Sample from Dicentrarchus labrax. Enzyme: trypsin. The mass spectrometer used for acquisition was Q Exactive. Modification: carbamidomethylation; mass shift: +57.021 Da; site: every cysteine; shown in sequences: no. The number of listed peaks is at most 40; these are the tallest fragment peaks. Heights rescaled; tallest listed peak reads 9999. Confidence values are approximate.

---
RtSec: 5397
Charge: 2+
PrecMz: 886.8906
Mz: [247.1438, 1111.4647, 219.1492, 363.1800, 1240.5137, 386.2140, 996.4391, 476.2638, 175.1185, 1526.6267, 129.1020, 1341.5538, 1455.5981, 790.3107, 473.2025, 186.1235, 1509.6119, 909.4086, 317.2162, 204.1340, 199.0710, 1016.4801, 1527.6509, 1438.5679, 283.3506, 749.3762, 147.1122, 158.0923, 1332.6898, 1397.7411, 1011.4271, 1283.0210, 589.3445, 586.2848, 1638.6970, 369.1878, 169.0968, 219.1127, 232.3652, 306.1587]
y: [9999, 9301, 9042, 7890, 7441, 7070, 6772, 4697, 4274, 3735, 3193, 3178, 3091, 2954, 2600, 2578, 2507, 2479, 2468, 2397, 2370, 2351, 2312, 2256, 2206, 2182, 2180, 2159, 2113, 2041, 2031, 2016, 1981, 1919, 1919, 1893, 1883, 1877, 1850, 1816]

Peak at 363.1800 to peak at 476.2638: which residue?
Measured gap 113.0838 versus residue mass 113.0841: a match to leucine or isoleucine (L/I).

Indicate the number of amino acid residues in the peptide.
It has 15 residues.

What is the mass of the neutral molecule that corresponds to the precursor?
Computed: 1771.767 Da. Method: (m/z − 1.00728) × 2.

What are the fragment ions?
175.1185 -> y1 +R, 306.1587 -> y2 +M, 363.1800 -> y3 +G, 476.2638 -> y4 +L, 589.3445 -> y5 +L, 749.3762 -> y6 +C, 909.4086 -> y7 +C, 996.4391 -> y8 +S, 1111.4647 -> y9 +D, 1240.5137 -> y10 +E, 1341.5538 -> y11 +T, 1455.5981 -> y12 +N, 1526.6267 -> y13 +A, 247.1438 -> b2 +VF, 158.0923 -> y1-NH3, 1438.5679 -> y12-NH3, 1509.6119 -> y13-NH3, 219.1492 -> a2, 219.1127 -> FA internal

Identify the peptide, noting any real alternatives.
VFANTEDSCCLLGMR
Assignment confidence: 0.99
Not ruled out: n/a

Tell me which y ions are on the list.
y1, y2, y3, y4, y5, y6, y7, y8, y9, y10, y11, y12 and y13.